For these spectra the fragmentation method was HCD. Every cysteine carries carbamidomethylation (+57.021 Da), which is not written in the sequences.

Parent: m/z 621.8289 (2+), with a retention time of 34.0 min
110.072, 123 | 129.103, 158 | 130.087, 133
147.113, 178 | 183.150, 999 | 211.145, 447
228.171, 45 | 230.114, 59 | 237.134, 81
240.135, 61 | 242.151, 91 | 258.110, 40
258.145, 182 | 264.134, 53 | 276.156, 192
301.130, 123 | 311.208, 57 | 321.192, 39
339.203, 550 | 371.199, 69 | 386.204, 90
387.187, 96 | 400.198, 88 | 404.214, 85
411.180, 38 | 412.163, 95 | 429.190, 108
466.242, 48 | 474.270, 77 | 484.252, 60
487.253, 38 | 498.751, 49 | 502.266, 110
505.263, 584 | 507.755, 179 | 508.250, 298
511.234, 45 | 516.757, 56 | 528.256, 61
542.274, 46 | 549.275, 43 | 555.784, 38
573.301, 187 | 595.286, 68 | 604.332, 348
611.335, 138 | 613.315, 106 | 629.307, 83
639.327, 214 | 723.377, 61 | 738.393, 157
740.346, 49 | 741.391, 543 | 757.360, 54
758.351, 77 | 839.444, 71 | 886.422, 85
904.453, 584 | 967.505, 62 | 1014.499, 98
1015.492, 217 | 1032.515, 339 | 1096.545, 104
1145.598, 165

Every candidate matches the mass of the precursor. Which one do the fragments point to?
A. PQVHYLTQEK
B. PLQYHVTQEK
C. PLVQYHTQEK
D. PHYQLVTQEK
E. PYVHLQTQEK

Option B: PLQYHVTQEK. How many b and y ions does each candidate match? 11 for A, 21 for B, 14 for C, 13 for D and 11 for E.

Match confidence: 0.99
Matched peaks: 110.072 = imm(H), 129.103 = y1-18, 130.087 = y1-17, 147.113 = y1, 183.150 = a2, 211.145 = b2, 230.114 = int. TQ, 237.134 = int. HV, 242.151 = int. LQ, 258.110 = int. QE, 258.145 = y2-18, 276.156 = y2, 301.130 = int. YH, 311.208 = a3, 321.192 = b3-18, 339.203 = b3, 371.199 = y6^2, 386.204 = y3-18, 387.187 = y3-17, 400.198 = int. YHV, 404.214 = y3, 429.190 = int. QYH, 466.242 = int. HVTQ, 474.270 = a4, 484.252 = b8^2, 487.253 = y4-18, 502.266 = b4, 505.263 = y4, 507.755 = y8-18^2, 508.250 = y8-17^2, 516.757 = y8^2, 528.256 = int. QYHV, 542.274 = int. LQYH, 573.301 = y9^2, 604.332 = y5, 611.335 = a5, 613.315 = parent-17^2, 639.327 = b5, 723.377 = y6-18, 738.393 = b6, 741.391 = y6, 839.444 = b7, 904.453 = y7, 967.505 = b8, 1014.499 = y8-18, 1015.492 = y8-17, 1032.515 = y8, 1096.545 = b9, 1145.598 = y9